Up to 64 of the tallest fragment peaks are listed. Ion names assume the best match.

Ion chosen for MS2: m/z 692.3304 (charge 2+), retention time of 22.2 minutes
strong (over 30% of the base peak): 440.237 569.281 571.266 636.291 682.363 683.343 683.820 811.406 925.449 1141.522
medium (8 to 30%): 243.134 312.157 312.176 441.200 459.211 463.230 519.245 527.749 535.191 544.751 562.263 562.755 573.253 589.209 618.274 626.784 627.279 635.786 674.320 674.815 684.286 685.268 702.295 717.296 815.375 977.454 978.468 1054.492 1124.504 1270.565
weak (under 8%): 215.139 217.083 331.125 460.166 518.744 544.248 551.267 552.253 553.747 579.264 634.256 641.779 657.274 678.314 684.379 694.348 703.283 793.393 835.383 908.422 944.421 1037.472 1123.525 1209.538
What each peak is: 312.176 is y2 +HR, 440.237 is y3 +Q, 569.281 is y4 +E, 682.363 is y5 +L, 811.406 is y6 +E, 925.449 is y7 +N, 463.230 is y7^2+, 1054.492 is y8 +E, 527.749 is y8^2+, 1141.522 is y9 +S, 571.266 is y9^2+, 1270.565 is y10 +E, 635.786 is y10^2+, 243.134 is b2 +LE, 459.211 is b4 +SE, 573.253 is b5 +N, 702.295 is b6 +E, 815.375 is b7 +L, 944.421 is b8 +E, 1209.538 is b10 +QH, 551.267 is y4-H2O, 552.253 is y4-NH3, 793.393 is y6-H2O, 908.422 is y7-NH3, 1037.472 is y8-NH3, 518.744 is y8-H2O^2+, 1124.504 is y9-NH3, 562.263 is y9-H2O^2+, 562.755 is y9-NH3^2+, 626.784 is y10-H2O^2+, 627.279 is y10-NH3^2+, 312.157 is b3-H2O, 441.200 is b4-H2O, 684.286 is b6-H2O, 685.268 is b6-NH3, 215.139 is a2, 683.820 is prec-NH3^2+, 217.083 is int ES, 331.125 is int SEN, 460.166 is int ESEN, 519.245 is y8-H2O^2+ iso1, 636.291 is y10^2+ iso1
Sequence: LESENELEQHR
Probability: 0.99
Next best: none
PTMs: none
Elemental formula: C56H90N18O23
Precursor error: +2.6 ppm
Explained intensity: 81%
Backbone bonds with an ion: 10 of 10
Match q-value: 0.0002
Order not shown by the fragments: none

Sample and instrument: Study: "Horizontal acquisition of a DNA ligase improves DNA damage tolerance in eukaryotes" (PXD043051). The material is from Adineta vaga. Conditions of this sample: material: whole animal soluble protein extract. The protein sample was treated with trypsin for digestion. Acquisition was done on timsTOF Pro.